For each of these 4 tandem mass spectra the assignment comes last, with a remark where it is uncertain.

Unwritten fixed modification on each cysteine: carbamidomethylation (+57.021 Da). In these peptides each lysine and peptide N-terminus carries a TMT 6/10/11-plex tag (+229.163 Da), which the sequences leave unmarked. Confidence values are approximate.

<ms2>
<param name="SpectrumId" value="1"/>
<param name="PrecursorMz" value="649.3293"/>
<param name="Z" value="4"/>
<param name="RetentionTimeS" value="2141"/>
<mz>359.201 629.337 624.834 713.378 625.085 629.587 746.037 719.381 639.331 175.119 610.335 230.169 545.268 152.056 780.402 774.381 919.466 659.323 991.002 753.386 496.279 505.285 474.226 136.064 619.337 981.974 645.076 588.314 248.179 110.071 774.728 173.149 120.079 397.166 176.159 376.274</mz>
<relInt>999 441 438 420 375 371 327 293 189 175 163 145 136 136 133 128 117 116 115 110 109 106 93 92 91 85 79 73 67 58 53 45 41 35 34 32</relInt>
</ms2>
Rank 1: S[+79.9663]GKYDLDFKSPDDPSR 0.90
Peak annotations: 120.079 is immonium F | 175.119 is y1+ | 230.169 is cleaved tag | 359.201 is y3+ | 397.166 is b1+ | 474.226 is y4+ | 496.279 is b5-H3PO4++ | 545.268 is b5++ | 610.335 is b7-H3PO4++ | 624.834 is precursor-H3PO4++++ | 625.085 is precursor-H3PO4++++ isotope | 639.331 is y9++ | 645.076 is precursor-NH3++++ | 659.323 is b7++ | 746.037 is b13+++ | 753.386 is y11++

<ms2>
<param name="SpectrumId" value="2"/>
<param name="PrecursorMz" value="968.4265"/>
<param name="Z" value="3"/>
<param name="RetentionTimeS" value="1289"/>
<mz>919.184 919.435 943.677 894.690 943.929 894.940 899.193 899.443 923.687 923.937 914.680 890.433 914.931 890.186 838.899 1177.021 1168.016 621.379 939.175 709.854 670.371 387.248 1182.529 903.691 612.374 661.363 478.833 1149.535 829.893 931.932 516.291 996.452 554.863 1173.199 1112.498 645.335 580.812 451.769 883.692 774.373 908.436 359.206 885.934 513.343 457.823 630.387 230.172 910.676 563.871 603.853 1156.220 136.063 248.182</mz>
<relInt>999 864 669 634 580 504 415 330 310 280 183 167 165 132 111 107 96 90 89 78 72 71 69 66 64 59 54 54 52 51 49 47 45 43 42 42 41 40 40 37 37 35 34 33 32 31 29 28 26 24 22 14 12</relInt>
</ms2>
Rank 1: STDEYSEADEEEEEEEGKPSR 0.90
Peak annotations: 230.172 is cleaved tag | 359.206 is y3+ | 387.248 is y5++ | 451.769 is y6++ | 516.291 is y7++ | 580.812 is y8++ | 645.335 is y9++ | 709.854 is y10++ | 774.373 is y11++ | 829.893 is y12-H2O++ | 838.899 is y12++ | 931.932 is y14++ | 996.452 is y15++ | 1112.498 is b8+ | 1177.021 is y18-H2O++

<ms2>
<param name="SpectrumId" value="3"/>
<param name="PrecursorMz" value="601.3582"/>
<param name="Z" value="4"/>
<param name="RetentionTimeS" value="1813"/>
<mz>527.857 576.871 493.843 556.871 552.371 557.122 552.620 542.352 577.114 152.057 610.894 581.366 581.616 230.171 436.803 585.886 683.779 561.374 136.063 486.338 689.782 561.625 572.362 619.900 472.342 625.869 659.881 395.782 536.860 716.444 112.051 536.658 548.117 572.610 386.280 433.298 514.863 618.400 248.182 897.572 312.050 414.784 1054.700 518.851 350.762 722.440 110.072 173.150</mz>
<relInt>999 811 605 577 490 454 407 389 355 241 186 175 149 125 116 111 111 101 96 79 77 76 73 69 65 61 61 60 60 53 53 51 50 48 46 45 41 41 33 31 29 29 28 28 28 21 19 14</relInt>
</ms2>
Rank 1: LKATVT[+79.9663]PS[+79.9663]PVKGK 0.98
Peak annotations: 230.171 is cleaved tag | 350.762 is b2++ | 386.280 is b3++ | 395.782 is y3++ | 433.298 is y2+ | 436.803 is b4++ | 486.338 is b5++ | 493.843 is y5++ | 527.857 is b6-H3PO4++ | 625.869 is y7++ | 659.881 is b8-H3PO4++ | 1054.700 is b6-H3PO4+

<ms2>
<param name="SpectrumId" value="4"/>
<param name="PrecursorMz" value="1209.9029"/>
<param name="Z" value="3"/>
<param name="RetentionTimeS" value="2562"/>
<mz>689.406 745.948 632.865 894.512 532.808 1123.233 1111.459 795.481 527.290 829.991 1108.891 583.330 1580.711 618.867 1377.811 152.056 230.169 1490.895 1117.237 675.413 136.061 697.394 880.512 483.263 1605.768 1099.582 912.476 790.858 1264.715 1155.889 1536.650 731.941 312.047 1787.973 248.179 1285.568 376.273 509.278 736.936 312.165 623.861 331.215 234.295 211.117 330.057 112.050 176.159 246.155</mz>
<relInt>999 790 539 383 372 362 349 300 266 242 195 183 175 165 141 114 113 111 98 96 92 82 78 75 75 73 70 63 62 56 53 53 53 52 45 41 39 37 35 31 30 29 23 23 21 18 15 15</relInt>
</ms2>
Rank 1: TFNKDTVIIVS[+79.9663]EPSEDEES[+79.9663]QGLPTM[+15.9949]AR 0.55; else TFNKDTVIIVS[+79.9663]EPSEDEESQGLPT[+79.9663]M[+15.9949]AR 0.30; else TFNKDTVIIVS[+79.9663]EPS[+79.9663]EDEESQGLPTM[+15.9949]AR 0.05
The fragments leave the site open.
Peak annotations (best match): 230.169 is cleaved tag | 246.155 is y2+ | 331.215 is b1+ | 527.290 is y5-CH4SO+ | 532.808 is b5++ | 583.330 is b6++ | 623.861 is b7-H2O++ | 632.865 is b7++ | 689.406 is b8++ | 697.394 is y7-CH4SO+ | 736.936 is b9-H2O++ | 745.948 is b9++ | 795.481 is b10++ | 829.991 is b11-H3PO4++ | 894.512 is b12-H3PO4++ | 1264.715 is b7+ | 1377.811 is b8+ | 1490.895 is b9+

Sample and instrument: The specimen is from Homo sapiens. Protein cleavage by trypsin. Mass spectrometer used: Q Exactive.